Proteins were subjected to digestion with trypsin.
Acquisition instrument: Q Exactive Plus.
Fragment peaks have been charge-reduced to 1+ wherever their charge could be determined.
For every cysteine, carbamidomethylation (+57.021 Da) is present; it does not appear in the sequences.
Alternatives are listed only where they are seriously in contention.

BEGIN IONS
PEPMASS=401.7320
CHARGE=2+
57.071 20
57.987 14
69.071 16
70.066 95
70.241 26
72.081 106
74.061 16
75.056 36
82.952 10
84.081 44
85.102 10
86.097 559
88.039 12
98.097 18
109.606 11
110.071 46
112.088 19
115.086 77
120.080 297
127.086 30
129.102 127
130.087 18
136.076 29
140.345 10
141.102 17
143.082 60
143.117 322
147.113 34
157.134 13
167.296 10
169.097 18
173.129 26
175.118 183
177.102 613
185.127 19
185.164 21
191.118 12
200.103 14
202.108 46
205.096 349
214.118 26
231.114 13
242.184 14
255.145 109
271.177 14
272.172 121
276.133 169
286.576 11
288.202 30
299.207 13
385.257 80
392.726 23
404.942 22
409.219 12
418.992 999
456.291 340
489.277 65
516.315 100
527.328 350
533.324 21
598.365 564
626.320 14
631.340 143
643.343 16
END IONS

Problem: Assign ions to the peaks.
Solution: 175.118 is y1, 272.172 is y2, 385.257 is y3, 456.291 is y4, 527.328 is y5, 598.365 is y6, 205.096 is b2, 276.133 is b3, 255.145 is y2-17, 177.102 is a2, 392.726 is p-18^2, 115.086 is int. AA-28, 143.082 is int. AA, 157.134 is int. AL-28, 185.127 is int. AL, 214.118 is int. AAA, 70.066 is immonium P, 86.097 is immonium L/I, 112.088 is immonium R-17, 120.080 is immonium F

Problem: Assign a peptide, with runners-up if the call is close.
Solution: GFAAALPR
Posterior probability: 0.99

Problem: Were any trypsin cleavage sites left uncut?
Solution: Count: 0.

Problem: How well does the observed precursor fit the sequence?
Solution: From the calculated m/z, 401.7321, an error of -0.3 ppm follows.

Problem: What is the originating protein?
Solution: Glycosyltransferase (GUL26_08365, A0A0C7D7M4), residues 216 to 223; number of other genes with the same peptide: 6.